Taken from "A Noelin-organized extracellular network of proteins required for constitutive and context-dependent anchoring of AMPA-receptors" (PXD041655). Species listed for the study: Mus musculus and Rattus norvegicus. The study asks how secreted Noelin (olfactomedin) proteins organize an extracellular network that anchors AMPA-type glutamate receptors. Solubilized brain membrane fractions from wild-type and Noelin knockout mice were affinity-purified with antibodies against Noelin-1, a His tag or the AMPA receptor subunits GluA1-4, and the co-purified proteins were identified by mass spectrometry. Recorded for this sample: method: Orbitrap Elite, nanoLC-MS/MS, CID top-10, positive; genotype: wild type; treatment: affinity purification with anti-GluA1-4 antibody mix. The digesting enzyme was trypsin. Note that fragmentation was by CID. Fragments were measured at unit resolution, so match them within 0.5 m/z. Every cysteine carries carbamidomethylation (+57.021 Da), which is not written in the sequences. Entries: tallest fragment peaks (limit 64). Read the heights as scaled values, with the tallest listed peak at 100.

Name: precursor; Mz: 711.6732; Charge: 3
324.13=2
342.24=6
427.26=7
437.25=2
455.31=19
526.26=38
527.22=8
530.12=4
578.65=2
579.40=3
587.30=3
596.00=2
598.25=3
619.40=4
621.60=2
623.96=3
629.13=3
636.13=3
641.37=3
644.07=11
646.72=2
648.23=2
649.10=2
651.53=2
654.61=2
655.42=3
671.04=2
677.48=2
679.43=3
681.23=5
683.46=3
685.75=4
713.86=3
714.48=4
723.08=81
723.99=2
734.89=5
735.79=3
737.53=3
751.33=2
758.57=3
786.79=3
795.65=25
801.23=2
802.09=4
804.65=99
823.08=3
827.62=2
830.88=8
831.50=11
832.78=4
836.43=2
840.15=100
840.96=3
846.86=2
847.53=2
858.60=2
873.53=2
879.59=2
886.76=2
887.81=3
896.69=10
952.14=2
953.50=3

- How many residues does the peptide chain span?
  The peptide is 19 residues long.

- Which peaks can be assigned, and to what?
  827.62 is y(6) | 644.07 is y(11)^2+ | 723.08 is y(13)^2+ | 804.65 is y(14)^2+ | 840.15 is y(15)^2+ | 896.69 is y(16)^2+ | 342.24 is b(3) | 455.31 is b(4) | 526.26 is b(5) | 847.53 is b(8) | 795.65 is y(14)-18^2+ | 527.22 is b(5) 13C

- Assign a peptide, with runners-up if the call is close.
  1. [Gln->pyro-Glu]-QTEIAYGTLDSGSTKEFFR (prob. 99%)

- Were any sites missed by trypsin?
  Uncut after K15; total 1.

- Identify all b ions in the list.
  b3, b4, b5 and b8.